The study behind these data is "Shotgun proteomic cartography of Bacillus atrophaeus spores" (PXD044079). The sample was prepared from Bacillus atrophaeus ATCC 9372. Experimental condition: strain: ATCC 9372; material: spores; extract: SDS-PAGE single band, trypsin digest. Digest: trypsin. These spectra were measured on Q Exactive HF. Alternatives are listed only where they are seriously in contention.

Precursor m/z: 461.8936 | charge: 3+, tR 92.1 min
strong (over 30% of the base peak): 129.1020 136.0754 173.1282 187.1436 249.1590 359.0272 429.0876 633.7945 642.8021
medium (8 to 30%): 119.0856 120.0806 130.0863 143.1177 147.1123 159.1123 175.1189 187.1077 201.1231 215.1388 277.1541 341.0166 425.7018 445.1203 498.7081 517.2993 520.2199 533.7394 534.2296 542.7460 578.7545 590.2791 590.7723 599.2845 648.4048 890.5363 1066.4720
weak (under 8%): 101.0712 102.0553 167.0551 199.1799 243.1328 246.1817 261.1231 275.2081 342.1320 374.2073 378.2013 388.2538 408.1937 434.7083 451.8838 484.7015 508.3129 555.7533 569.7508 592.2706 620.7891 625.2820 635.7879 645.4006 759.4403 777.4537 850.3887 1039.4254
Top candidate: VSITDEAIEAAVK + a calcium ion in place of two protons (+37.947 Da) (site open)
Confidence: strong, 90%
Protein: ClpC (BATR1942_19040, A0ABN3ZFB9) | Residues: 364-376 | Species: Bacillus atrophaeus | Observed mass: 1382.659 Da
Explained peaks: imm E = 102.0553, y1-H2O = 129.1020, y1-NH3 = 130.0863, y1 = 147.1123, y3²⁺ = 159.1123, b2 = 187.1077, y2 = 246.1817, y4 = 388.2538, y8-H2O²⁺ = 425.7018, y8²⁺ = 434.7083, y5 = 517.2993, y10-H2O²⁺ = 533.7394, y10-NH3²⁺ = 534.2296, y10²⁺ = 542.7460, y11-H2O²⁺ = 590.2791, y11-NH3²⁺ = 590.7723, y11²⁺ = 599.2845, y12-H2O²⁺ = 633.7945, y12²⁺ = 642.8021, y8-H2O = 850.3887, y10-H2O = 1066.4720